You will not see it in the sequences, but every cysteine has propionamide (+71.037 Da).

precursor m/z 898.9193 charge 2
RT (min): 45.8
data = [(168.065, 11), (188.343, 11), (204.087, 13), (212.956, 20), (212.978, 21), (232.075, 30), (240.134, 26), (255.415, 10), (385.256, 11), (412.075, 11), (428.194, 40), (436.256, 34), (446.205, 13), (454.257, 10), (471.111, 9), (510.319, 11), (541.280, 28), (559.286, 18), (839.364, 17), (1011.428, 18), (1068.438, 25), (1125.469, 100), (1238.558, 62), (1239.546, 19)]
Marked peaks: y11 = 1125.469, y12 = 1238.558, b4-H2O = 428.194, b2 = 232.075, b5-H2O = 541.280, y10 = 1068.438, y9 = 1011.428, b5 = 559.286, y7 = 839.364, b4 = 446.205
Interpretation: GCITIIGGGDTATCCAK (high, 90%)
PTMs: only the fixed ones
Elemental formula: C72H125N21O26S3
Precursor error: -1.5 ppm
Matched intensity: 62%
Bond coverage: 7 of 16
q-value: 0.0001
Neutral mass: 1795.824 Da

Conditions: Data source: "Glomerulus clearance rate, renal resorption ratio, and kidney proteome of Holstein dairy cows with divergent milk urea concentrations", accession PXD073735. The material is from Bos taurus. Conditions of this sample: strain: German Holstein; material: kidney cortex and medulla; medium: total mixed ration, 15% crude protein. The peptides come from proteins digested with trypsin. The spectra were recorded on Q Exactive HF.